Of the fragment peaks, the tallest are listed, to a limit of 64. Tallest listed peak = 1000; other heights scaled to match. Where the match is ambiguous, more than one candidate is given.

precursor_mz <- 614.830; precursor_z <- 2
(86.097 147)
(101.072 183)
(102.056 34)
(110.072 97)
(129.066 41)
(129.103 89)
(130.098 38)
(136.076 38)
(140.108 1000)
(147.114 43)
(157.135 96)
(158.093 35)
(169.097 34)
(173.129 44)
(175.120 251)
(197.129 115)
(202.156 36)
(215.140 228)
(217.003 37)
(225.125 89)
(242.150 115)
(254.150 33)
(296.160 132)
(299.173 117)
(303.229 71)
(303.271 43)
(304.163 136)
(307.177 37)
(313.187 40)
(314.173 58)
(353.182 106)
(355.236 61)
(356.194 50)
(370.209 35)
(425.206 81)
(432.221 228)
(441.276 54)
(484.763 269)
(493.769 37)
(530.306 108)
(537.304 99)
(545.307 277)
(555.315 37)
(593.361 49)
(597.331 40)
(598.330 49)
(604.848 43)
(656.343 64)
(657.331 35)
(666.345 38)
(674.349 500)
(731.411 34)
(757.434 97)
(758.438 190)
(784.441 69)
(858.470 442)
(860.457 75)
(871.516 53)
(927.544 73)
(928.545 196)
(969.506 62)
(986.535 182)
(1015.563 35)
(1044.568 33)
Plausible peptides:
1. ELQK[Propionyl]ELQER 90%
PTMs: propionylation on K4
Molecular formula: C52H89N15O19
Bonds covered: 7 of 8
From protein: eIF5-mimic protein 1 (BZW2, Q9Y6E2)
Organism: Homo sapiens
Ion assignments:
86.097  immonium L/I
101.072  immonium Q
102.056  a1
158.093  y1-NH3
175.120  y1
215.140  a2
225.125  b2-H2O
242.150  int. LQ
296.160  int. K[Propionyl]E-H2O
304.163  y2
313.187  int. QK[Propionyl]
314.173  int. K[Propionyl]E
353.182  b3-H2O
432.221  y3
484.763  y7-H2O(2+)
493.769  y7(2+)
537.304  b4-H2O
545.307  y4
555.315  b4
656.343  y5-H2O
666.345  b5-H2O
674.349  y5
858.470  y6
969.506  y7-NH3
986.535  y7

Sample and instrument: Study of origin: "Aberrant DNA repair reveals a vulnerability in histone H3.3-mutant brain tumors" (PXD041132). The biological source of the sample is Homo sapiens. Sample conditions: strain: U2OS; material: cells (histone gel bands from total extract). Digestion: trypsin. Acquisition details: instrument Q Exactive HF, fragmentation HCD.